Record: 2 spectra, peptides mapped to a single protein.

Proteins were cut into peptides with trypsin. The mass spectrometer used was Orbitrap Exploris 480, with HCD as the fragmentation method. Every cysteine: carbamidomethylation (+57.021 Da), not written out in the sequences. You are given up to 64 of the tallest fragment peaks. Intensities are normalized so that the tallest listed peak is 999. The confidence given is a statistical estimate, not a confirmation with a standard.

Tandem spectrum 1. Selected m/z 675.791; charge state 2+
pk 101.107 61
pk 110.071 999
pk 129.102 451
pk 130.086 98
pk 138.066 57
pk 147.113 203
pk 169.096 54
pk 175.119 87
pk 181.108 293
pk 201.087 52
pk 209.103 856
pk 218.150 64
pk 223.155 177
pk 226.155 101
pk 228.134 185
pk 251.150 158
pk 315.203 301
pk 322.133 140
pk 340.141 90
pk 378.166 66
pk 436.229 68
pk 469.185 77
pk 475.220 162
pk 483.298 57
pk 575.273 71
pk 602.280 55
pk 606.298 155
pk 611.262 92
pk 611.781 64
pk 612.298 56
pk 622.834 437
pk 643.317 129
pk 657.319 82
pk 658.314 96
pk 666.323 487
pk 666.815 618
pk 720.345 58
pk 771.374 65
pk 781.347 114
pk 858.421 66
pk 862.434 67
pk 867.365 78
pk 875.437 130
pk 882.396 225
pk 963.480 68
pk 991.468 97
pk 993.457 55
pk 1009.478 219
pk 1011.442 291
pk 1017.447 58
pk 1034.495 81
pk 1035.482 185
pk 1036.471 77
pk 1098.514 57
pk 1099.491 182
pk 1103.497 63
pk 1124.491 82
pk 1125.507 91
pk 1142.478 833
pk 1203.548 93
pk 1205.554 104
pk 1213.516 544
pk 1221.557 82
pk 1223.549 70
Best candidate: HAMETSEEFNR - high
Labelled peaks: 110.07 = H immonium | 209.10 = b2 | 1142.48 = y9 | 1213.52 = y10 | 181.11 = a2 | 1011.44 = y8 | 882.40 = y7 | 322.13 = b3-H2O | 781.35 = y6 | 340.14 = b3 | 175.12 = y1 | 469.19 = b4 | 436.23 = y3

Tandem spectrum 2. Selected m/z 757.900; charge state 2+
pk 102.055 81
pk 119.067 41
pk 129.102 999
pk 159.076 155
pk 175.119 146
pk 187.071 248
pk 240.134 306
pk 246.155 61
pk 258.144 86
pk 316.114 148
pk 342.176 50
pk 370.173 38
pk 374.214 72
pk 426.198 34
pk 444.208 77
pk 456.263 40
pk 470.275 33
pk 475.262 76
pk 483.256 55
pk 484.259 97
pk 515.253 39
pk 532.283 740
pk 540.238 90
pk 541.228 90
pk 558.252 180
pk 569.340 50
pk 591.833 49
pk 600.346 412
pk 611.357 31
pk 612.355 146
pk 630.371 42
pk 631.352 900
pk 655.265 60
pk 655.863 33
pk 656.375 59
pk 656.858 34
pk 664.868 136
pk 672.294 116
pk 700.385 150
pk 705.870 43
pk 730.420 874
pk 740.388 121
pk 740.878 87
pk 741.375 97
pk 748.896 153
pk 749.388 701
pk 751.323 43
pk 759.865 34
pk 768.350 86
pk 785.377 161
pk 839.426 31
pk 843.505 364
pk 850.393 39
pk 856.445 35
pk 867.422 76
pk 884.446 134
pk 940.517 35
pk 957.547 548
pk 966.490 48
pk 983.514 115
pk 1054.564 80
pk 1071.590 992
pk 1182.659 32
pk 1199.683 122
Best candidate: DAEKNNLVVGTQAR - high
Labelled peaks: 1071.59 = y10 | 631.35 = y6 | 730.42 = y7 | 532.28 = y5 | 749.39 = p-NH3++ | 957.55 = y9 | 600.35 = y11++ | 843.51 = y8 | 240.13 = int EK-H2O | 187.07 = b2 | 558.25 = b5 | 785.38 = b7 | 159.08 = a2 | 748.90 = p-H2O++ | 700.39 = y13++ | 316.11 = b3 | 175.12 = y1 | 664.87 = y12++ | 884.45 = b8 | 1199.68 = y11 | 672.29 = b6 | 983.51 = b9 | 540.24 = b5-H2O | 541.23 = b5-NH3 | 258.14 = int EK | 768.35 = b7-NH3 | 102.06 = E immonium | 1054.56 = y10-NH3 | 444.21 = b4 | 475.26 = y4 | 867.42 = b8-NH3 | 374.21 = y3 | 246.16 = y2 | 655.27 = b6-NH3 | 483.26 = b9-H2O++ | 342.18 = int NNL | 591.83 = y11-NH3++ | 966.49 = b9-NH3 | 515.25 = y5-NH3 | 940.52 = y9-NH3 | 426.20 = b4-H2O | 470.28 = y9-H2O++ | 655.86 = y12-H2O++ | 1182.66 = y11-NH3

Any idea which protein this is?
Urocanate hydratase (hutU, A0A414L0K9, Bacteroides intestinalis).

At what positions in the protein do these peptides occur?
DAEKNNLVVGTQAR (482-495), HAMETSEEFNR (625-635).

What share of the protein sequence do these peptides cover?
The protein has 659 residues and they cover 25 of them (4%).